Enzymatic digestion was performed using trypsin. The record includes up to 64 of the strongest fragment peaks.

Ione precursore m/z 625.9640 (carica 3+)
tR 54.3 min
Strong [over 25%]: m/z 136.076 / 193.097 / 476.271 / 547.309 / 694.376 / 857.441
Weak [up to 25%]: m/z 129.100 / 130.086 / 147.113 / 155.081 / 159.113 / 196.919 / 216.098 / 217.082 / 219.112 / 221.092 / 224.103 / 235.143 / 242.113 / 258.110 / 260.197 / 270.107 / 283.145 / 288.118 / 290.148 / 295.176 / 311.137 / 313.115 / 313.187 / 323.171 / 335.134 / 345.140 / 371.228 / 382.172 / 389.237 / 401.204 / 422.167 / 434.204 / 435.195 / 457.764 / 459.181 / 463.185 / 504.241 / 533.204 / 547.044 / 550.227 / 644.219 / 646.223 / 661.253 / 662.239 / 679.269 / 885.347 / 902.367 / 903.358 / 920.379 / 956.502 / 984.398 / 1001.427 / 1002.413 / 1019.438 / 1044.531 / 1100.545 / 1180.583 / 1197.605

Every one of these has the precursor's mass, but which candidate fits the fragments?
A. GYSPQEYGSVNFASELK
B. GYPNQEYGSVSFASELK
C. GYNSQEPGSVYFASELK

Pick C, GYNSQEPGSVYFASELK. Matched b and y ions per candidate: 7 for A, 7 for B and 16 for C.

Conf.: 0.99
Ions assigned:
| m/z | ion |
|---|---|
| 130.086 | y1-NH3 |
| 136.076 | Imm-Y |
| 147.113 | y1 |
| 155.081 | int PG |
| 193.097 | a2 |
| 216.098 | int SQ |
| 217.082 | int SE |
| 219.112 | int FA |
| 221.092 | b2 |
| 224.103 | int PGS-H2O |
| 242.113 | int PGS |
| 258.110 | int QE |
| 260.197 | y2 |
| 270.107 | int ASE-H2O |
| 283.145 | int YF-CO |
| 288.118 | int ASE |
| 311.137 | int YF |
| 335.134 | b3 |
| 345.140 | int SQE |
| 371.228 | y3-H2O |
| 389.237 | y3 |
| 401.204 | int ASEL |
| 422.167 | b4 |
| 459.181 | int NSQE |
| 476.271 | y4 |
| 504.241 | int PGSVY |
| 533.204 | b5-NH3 |
| 547.309 | y5 |
| 550.227 | b5 |
| 661.253 | b6-H2O |
| 662.239 | b6-NH3 |
| 679.269 | b6 |
| 694.376 | y6 |
| 857.441 | y7 |
| 902.367 | b9-H2O |
| 903.358 | b9-NH3 |
| 920.379 | b9 |
| 956.502 | y8 |
| 1001.427 | b10-H2O |
| 1002.413 | b10-NH3 |
| 1019.438 | b10 |
| 1180.583 | y11-NH3 |
| 1197.605 | y11 |